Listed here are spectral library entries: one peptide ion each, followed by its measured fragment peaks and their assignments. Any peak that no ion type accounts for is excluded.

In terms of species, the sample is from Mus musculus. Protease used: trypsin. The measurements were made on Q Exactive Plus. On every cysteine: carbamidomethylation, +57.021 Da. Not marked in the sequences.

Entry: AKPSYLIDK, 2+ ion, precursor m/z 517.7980
BEGIN PEAKS
mz 84.081 abund 151 = K-NH3 immonium
mz 86.097 abund 166 = L/I immonium
mz 129.102 abund 999 = y1-H2O
mz 130.086 abund 45 = y1-NH3
mz 136.076 abund 48 = Y immonium
mz 147.113 abund 78 = y1
mz 183.113 abund 33 = b2-NH3
mz 200.139 abund 110 = b2
mz 262.139 abund 44 = y2
mz 330.143 abund 35 = internal-PSY-H2O
mz 348.155 abund 77 = internal-PSY
mz 375.221 abund 43 = y3
mz 418.232 abund 43 = y7++
mz 461.239 abund 121 = internal-PSYL
mz 488.307 abund 27 = y4
mz 574.321 abund 45 = internal-PSYLI
mz 651.361 abund 36 = y5
mz 689.350 abund 43 = internal-PSYLID
mz 738.399 abund 51 = y6
mz 817.439 abund 26 = y7-H2O
mz 835.454 abund 325 = y7
END PEAKS
Confidence: 0.99

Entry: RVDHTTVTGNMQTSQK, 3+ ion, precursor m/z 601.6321
BEGIN PEAKS
mz 129.102 abund 366 = y1-H2O
mz 130.086 abund 228 = y1-NH3
mz 147.113 abund 290 = y1
mz 173.129 abund 140 = internal-TV-CO
mz 201.123 abund 86 = internal-TV
mz 254.635 abund 108 = b4++
mz 258.145 abund 309 = y2-NH3
mz 275.172 abund 83 = y2
mz 305.159 abund 87 = b5++
mz 346.677 abund 510 = b6-H2O++
mz 355.684 abund 90 = b6++
mz 362.202 abund 284 = y3
mz 371.206 abund 551 = b3
mz 396.210 abund 77 = b7-H2O++
mz 463.251 abund 398 = y4
mz 508.262 abund 613 = b4
mz 573.295 abund 88 = y5-H2O
mz 574.286 abund 107 = y5-NH3
mz 591.306 abund 256 = y5
mz 692.344 abund 106 = b6-H2O
mz 710.360 abund 116 = b6
mz 722.348 abund 281 = y6
mz 781.435 abund 79 = a7
mz 809.425 abund 144 = b7
mz 893.415 abund 768 = y8
mz 977.438 abund 84 = y9-NH3
mz 994.462 abund 999 = y9
mz 1093.530 abund 296 = y10
END PEAKS
Confidence: 0.99

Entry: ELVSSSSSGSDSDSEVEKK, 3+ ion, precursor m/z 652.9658
BEGIN PEAKS
mz 147.076 abund 53 = internal-SS-CO
mz 147.113 abund 79 = y1
mz 157.061 abund 96 = internal-SS-H2O
mz 159.112 abund 78 = internal-VS-CO
mz 175.071 abund 103 = internal-SS
mz 187.107 abund 59 = internal-VS
mz 215.138 abund 999 = a2
mz 243.133 abund 584 = b2
mz 275.207 abund 197 = y2
mz 324.192 abund 109 = b3-H2O
mz 404.249 abund 99 = y3
mz 503.318 abund 68 = y4
mz 719.388 abund 191 = y6
mz 764.835 abund 69 = y15++
mz 808.348 abund 76 = y16++
mz 808.849 abund 105 = y16++ 13C
mz 834.410 abund 67 = y7
mz 857.885 abund 62 = y17++
mz 858.392 abund 102 = y17++ 13C
mz 921.448 abund 234 = y8
mz 1036.476 abund 90 = y9
mz 1123.510 abund 95 = y10
mz 1180.534 abund 252 = y11
mz 1267.553 abund 205 = y12
END PEAKS
Confidence: 0.99

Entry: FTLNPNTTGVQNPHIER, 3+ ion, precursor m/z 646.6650
BEGIN PEAKS
mz 175.119 abund 480 = y1
mz 187.144 abund 158 = internal-TL-CO
mz 212.102 abund 390 = internal-NP
mz 215.138 abund 74 = internal-TL
mz 221.128 abund 505 = a2
mz 228.134 abund 232 = internal-LN
mz 231.112 abund 447 = b2-H2O
mz 249.123 abund 481 = b2
mz 285.155 abund 70 = internal-GVQ
mz 304.160 abund 262 = y2
mz 313.150 abund 340 = internal-PNT
mz 329.182 abund 63 = internal-TLN
mz 344.196 abund 362 = b3-H2O
mz 417.244 abund 198 = y3
mz 554.306 abund 150 = y4
mz 651.356 abund 811 = y5
mz 731.873 abund 205 = y13++
mz 765.399 abund 501 = y6
mz 836.437 abund 65 = y15-H2O++
mz 893.460 abund 522 = y7
mz 946.454 abund 999 = b9
mz 992.521 abund 69 = y8
mz 1032.514 abund 70 = y9-NH3
mz 1049.548 abund 420 = y9
mz 1150.596 abund 337 = y10
mz 1251.638 abund 220 = y11
mz 1365.681 abund 60 = y12
END PEAKS
Confidence: 0.99